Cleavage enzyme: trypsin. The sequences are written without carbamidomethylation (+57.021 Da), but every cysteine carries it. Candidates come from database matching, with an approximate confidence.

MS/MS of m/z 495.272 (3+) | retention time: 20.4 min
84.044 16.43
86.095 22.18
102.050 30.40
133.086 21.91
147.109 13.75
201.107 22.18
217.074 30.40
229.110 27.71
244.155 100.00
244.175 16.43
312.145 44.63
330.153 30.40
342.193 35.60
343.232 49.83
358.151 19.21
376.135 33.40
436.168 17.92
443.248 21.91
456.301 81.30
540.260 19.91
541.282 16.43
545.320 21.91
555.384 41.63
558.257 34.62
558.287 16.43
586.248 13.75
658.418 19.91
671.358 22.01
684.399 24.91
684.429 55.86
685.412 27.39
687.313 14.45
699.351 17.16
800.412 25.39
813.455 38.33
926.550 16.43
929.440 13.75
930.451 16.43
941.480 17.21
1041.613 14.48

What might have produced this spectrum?
  DTLLDLEEVIVPK (99%)

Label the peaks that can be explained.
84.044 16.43 Imm-E-H2O
86.095 22.18 Imm-L/I
102.050 30.40 unknown
133.086 21.91 unknown
147.109 13.75 unknown
201.107 22.18 unknown
217.074 30.40 unknown
229.110 27.71 unknown
244.155 100.00 unknown
244.175 16.43 unknown
312.145 44.63 unknown
330.153 30.40 unknown
342.193 35.60 unknown
343.232 49.83 y3
358.151 19.21 unknown
376.135 33.40 unknown
436.168 17.92 unknown
443.248 21.91 b4
456.301 81.30 unknown
540.260 19.91 b5-H2O
541.282 16.43 unknown
545.320 21.91 unknown
555.384 41.63 y5
558.257 34.62 unknown
558.287 16.43 unknown
586.248 13.75 unknown
658.418 19.91 unknown
671.358 22.01 b6
684.399 24.91 unknown
684.429 55.86 y6
685.412 27.39 unknown
687.313 14.45 unknown
699.351 17.16 unknown
800.412 25.39 unknown
813.455 38.33 unknown
926.550 16.43 y8
929.440 13.75 b8
930.451 16.43 unknown
941.480 17.21 unknown
1041.613 14.48 unknown